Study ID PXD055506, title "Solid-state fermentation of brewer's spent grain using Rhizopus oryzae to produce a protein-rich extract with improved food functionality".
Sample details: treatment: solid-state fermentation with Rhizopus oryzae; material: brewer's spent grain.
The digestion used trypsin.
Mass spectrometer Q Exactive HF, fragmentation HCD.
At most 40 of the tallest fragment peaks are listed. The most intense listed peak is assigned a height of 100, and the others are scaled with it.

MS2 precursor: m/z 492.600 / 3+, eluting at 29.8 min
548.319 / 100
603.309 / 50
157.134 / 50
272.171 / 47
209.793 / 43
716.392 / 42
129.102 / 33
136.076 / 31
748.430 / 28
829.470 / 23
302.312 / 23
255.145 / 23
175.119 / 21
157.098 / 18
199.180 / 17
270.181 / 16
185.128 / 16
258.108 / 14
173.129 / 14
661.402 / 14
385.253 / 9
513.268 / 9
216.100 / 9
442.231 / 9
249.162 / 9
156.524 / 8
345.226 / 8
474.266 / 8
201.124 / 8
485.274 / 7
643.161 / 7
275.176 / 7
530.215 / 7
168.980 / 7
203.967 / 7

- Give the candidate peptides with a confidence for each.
  AIQEASQSIYIPR
Reliability: confident, 99%

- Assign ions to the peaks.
  * 175.119 = y1
* 272.171 = y2
* 385.253 = y3
* 548.319 = y4
* 661.402 = y5
* 748.430 = y6
* 185.128 = b2
* 442.231 = b4
* 513.268 = b5
* 255.145 = y2-NH3
* 157.134 = a2
* 485.274 = a5
* 173.129 = internal SI-CO
* 201.124 = internal SI
* 216.100 = internal SQ
* 258.108 = internal QE
* 136.076 = imm(Y)

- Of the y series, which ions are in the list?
  y1, y2, y3, y4, y5 and y6.

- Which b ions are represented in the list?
  b2, b4 and b5.

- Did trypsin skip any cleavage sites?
  It has none.

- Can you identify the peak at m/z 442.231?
  Peak m/z 442.231 -> b4: the first 4 residues (AIQE), charge 1+.